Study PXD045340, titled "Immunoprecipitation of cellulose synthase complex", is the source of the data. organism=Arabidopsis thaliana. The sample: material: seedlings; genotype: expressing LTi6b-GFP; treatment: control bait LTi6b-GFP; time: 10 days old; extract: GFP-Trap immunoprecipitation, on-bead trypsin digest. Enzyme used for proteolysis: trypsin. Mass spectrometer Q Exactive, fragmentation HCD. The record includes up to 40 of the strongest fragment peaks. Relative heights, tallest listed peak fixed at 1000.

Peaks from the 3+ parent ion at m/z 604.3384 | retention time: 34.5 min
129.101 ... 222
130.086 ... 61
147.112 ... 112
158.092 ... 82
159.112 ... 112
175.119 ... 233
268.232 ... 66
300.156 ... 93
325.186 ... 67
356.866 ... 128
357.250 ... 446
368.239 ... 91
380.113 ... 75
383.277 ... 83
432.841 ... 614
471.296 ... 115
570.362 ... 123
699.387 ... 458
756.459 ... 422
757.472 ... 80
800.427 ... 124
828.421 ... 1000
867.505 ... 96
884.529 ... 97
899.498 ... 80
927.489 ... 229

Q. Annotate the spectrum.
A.
- 147.112: y1
- 357.250: y3
- 471.296: y4
- 570.362: y5
- 756.459: y7
- 884.529: y8
- 383.277: b3
- 699.387: b6
- 828.421: b7
- 927.489: b8
- 129.101: y1-H2O
- 130.086: y1-NH3
- 867.505: y8-NH3
- 800.427: a7
- 899.498: a8
- 325.186: int NPI

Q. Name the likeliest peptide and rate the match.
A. RIINSDEVQSVVNPIK, 0.99

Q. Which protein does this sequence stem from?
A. Large ribosomal subunit protein uL4y (RPL4D, P49691), residues 298 to 313 (shared; other genes: 4).

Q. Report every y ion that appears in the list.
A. y1, y3, y4, y5, y7 and y8.

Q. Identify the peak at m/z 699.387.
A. m/z 699.387 is due to b6, that is, the first 6 residues (RIINSD), charge 1+.